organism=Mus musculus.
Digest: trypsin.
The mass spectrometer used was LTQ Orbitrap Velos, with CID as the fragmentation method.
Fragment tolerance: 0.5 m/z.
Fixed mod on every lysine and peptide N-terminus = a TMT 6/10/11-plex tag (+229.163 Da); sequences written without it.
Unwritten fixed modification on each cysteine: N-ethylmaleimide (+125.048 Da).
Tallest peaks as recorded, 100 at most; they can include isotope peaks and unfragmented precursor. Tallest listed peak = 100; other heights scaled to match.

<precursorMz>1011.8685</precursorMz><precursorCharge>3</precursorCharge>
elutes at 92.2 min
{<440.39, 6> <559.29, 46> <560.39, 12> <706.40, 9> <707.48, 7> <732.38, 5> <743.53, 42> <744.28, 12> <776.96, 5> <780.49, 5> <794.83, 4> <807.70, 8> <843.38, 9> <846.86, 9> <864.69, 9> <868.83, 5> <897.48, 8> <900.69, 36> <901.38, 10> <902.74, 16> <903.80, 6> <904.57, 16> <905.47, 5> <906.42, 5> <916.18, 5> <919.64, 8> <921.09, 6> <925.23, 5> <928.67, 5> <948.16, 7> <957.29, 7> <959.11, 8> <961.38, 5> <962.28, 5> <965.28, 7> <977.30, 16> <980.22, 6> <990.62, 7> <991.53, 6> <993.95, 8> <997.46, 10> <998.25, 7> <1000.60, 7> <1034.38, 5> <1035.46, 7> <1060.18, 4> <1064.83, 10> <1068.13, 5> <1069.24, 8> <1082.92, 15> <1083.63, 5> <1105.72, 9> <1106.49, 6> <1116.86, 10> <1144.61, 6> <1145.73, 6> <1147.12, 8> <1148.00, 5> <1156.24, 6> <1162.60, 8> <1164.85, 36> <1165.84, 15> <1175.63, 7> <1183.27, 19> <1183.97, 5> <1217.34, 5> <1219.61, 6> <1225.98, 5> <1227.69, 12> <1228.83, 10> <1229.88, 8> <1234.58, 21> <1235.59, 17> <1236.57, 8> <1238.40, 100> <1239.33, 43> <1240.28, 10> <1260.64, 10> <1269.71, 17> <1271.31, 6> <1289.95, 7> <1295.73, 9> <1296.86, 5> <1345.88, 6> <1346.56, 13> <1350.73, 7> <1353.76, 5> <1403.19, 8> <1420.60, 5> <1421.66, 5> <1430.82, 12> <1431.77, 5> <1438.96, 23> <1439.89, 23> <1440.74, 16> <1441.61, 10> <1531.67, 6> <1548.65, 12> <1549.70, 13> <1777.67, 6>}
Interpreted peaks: y6 (906.42), y7 (1034.38), y8 (1105.72), y9 (1234.58), y11 (1420.60), y12 (1548.65), y17 2+ (1164.85), y18 2+ (1238.40), y19 2+ (1295.73), y20 2+ (1346.56), b3 (559.29), b4 (706.40), b10 2+ (807.70), b11 2+ (843.38), b13 2+ (965.28), b14 2+ (1000.60), b15 2+ (1064.83), b8-NH3 (1353.76), y5 or b9 2+ (743.53), b12 2+ or b6 (900.69), b3 13C (560.39), y9 13C (1235.59), y12 13C (1549.70)
Proposed peptide: LTDFPPIKDQADEAQYCQLVR
Confidence in the match: firm
Other possibilities: none
Chemical formula: C130[13C]8H215N31[15N]2O41S; Calculated mass: 3032.5683 Da; Precursor mass error: +5.1 ppm; Intensity explained: 39%; Bonds covered: 11 of 20; Measured neutral mass: 3032.584 Da; Order not shown by the fragments: P5-D9, Y16-R21